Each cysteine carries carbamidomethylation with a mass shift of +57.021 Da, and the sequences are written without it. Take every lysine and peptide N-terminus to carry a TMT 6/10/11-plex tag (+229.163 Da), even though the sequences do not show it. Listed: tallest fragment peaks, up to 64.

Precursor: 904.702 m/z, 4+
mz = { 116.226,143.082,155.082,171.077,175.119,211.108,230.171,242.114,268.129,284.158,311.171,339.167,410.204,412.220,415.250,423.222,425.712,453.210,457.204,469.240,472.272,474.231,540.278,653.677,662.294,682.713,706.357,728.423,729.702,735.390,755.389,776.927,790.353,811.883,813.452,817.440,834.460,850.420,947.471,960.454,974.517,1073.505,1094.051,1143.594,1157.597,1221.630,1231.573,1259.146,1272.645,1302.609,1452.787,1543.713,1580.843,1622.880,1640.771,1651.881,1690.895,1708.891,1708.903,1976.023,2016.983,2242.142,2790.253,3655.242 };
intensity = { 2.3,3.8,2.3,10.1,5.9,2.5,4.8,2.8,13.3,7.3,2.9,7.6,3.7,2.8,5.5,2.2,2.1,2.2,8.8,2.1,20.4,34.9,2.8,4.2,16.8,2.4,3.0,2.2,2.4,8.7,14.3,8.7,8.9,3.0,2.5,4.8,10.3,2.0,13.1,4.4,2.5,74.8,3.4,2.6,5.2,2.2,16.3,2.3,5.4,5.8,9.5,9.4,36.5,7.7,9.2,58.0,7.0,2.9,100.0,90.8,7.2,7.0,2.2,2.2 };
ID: GGAGP[+15.9949]P[+15.9949]GPEGGKGAAGPP[+15.9949]GPP[+15.9949]GAAGTP[+15.9949]GLQGMP[+15.9949]GER - 70%; alternatively none of these - 30%
Neutral mass: 3614.779 Da
Peak identities:
- internal AA, 143.082
- internal GP, 155.082
- internal GP[+15.9949], 171.077
- y1, 175.119
- internal PP[+15.9949], 211.108
- cleaved tag, 230.171
- internal AGP[+15.9949], 242.114
- internal P[+15.9949]GP, 268.129
- internal P[+15.9949]GL, 284.158
- internal AGPP[+15.9949], 339.167
- internal PP[+15.9949]GAA, 410.204
- internal P[+15.9949]GLQ, 412.220
- b3, 415.250
- y4-NH3, 457.204
- internal P[+15.9949]GLQG, 469.240
- b4, 472.272
- y4, 474.231
- y6, 662.294
- b7, 755.389
- y7, 790.353
- y17-H2O²⁺, 811.883
- b15-H2O²⁺, 817.440
- y9, 960.454
- y10, 1073.505
- b23²⁺, 1157.597
- b25²⁺, 1221.630
- y12, 1231.573
- y13, 1302.609
- b12, 1452.787
- y16, 1543.713
- b14, 1580.843
- y17, 1640.771
- b15, 1651.881
- b16-H2O, 1690.895
- b16, 1708.903
- b19, 1976.023

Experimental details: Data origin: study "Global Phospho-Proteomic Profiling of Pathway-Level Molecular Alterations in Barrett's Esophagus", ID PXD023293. Sample organism: Homo sapiens. The sample: material: esophageal biopsy; multiplexed: Barrett's esophagus, paired adjacent normal and non-Barrett's control biopsies. Digestion protease: trypsin. The instrument in this experiment was Q Exactive HF-X. Note that fragments of known charge are reported as if singly charged.